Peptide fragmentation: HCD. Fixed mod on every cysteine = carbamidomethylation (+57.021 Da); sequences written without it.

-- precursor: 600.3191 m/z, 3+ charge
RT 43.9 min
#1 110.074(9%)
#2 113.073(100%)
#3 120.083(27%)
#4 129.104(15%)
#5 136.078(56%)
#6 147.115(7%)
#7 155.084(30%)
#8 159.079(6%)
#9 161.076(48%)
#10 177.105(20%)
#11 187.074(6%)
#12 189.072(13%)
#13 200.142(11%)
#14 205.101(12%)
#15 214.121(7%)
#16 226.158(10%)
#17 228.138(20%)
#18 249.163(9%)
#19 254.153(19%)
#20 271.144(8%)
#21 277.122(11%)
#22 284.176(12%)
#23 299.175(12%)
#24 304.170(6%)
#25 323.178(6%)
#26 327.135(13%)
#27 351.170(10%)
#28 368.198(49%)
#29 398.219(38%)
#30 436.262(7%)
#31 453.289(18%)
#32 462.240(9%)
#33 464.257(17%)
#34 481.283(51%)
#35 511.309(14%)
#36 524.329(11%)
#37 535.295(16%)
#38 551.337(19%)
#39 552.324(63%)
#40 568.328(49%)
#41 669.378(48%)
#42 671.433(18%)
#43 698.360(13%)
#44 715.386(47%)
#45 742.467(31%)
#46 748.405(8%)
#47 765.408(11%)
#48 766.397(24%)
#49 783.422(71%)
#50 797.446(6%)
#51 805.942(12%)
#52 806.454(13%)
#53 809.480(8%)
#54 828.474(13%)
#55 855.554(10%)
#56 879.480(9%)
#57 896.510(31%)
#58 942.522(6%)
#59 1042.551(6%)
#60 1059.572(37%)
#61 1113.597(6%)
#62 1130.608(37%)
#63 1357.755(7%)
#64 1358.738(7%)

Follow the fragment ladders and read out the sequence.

Precursor m/z = 600.3191, charge = 3+, neutral mass = 1797.935 Da.

y ions, from the C-terminus, starting at water plus a proton (19.018):
y1 147.115: +128.097 = K
y2 284.176: +137.061 = H
y(n) 398.219: +114.043 = a gap consistent with N, or G + G
y(n) 511.309: +113.090 = L/I
y(n) 568.328: +57.019 = G
y(n) 669.378: +101.050 = T
y(n) 783.422: +114.044 = N
y(n) 896.510: +113.088 = L/I
y(n) 1059.572: +163.062 = Y
y(n) 1130.608: +71.036 = A
What remains between the final y ion and the whole peptide (MH+)? 668.33 = an unassigned stretch

Reading, N- to C-terminus: [gap 668.33]AYLNTGL[gap 114.043]HK (unresolved stretches are given as masses). Mass does not tell L from I, so L stands for either.

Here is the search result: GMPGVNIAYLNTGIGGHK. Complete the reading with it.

GMPGVNI weighs 668.332, for the gap of 668.33.
GG weighs 114.043, for the gap of 114.043.
The peptide's calculated mass is 1797.920 Da.

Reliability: very strong, 99%
Peak assignments:
* 147.115 = y1+
* 284.176 = y2+
* 398.219 = y4+
* 511.309 = y5+
* 568.328 = y6+
* 669.378 = y7+
* 783.422 = y8+
* 896.510 = y9+
* 1059.572 = y10+
* 1130.608 = y11+
* 1357.755 = y13+
* 805.942 = y16++
* 189.072 = b2+
* 129.104 = y1-H2O+
* 765.408 = y8-H2O+
* 766.397 = y8-NH3+
* 879.480 = y9-NH3+
* 1042.551 = y10-NH3+
* 1113.597 = y11-NH3+
* 748.405 = y15-H2O++
* 161.076 = a2+
* 155.084 = int(PG)
* 159.079 = int(TG)
* 200.142 = int(NI-CO)
* 214.121 = int(VN)
* 228.138 = int(NI)
* 254.153 = int(PGV)
* 271.144 = int(GVN)
* 299.175 = int(NIA)
* 368.198 = int(PGVN)
* 462.240 = int(NIAY)
* 481.283 = int(PGVNI)
* 552.324 = int(PGVNIA)
* 110.074 = Imm-H
* 136.078 = Imm-Y